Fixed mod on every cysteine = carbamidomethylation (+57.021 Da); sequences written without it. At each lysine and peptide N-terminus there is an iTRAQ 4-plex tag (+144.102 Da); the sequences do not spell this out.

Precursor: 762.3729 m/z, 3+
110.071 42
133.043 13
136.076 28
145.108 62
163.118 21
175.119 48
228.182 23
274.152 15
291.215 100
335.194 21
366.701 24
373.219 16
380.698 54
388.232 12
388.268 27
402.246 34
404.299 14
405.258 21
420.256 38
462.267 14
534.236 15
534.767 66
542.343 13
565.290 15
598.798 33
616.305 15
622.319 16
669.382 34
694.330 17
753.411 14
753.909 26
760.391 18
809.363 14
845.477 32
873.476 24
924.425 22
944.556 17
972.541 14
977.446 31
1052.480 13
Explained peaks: 291.215 [y(1)], 145.108 [tag ion], 380.698 [b(5)++], 420.256 [y(2)], 402.246 [y(2)-H2O], 845.477 [a(6)], 873.476 [b(6)], 924.425 [b(15)-H2O++], 760.391 [b(5)], 622.319 [y(4)], 972.541 [b(7)], 133.043 [immonium C(cam)]
Top candidate: REAVCIVLSDDTCSDEK
Posterior probability: 90%
Modified residues: only the fixed ones
Calculated mass: 2284.0919 Da
Error: +2.2 ppm
From protein: Transitional endoplasmic reticulum ATPase (Vcp, Q01853)
Taxon: Mus musculus
Stretches of unproven order: R1-C5, L8-C13, S14-D15

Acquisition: The sample material stems from Mus musculus. Sample details: material: sperm; itraq mix: Cmtm4 knockout and wild type. Proteolytic enzyme: trypsin. Source instrument: Q Exactive.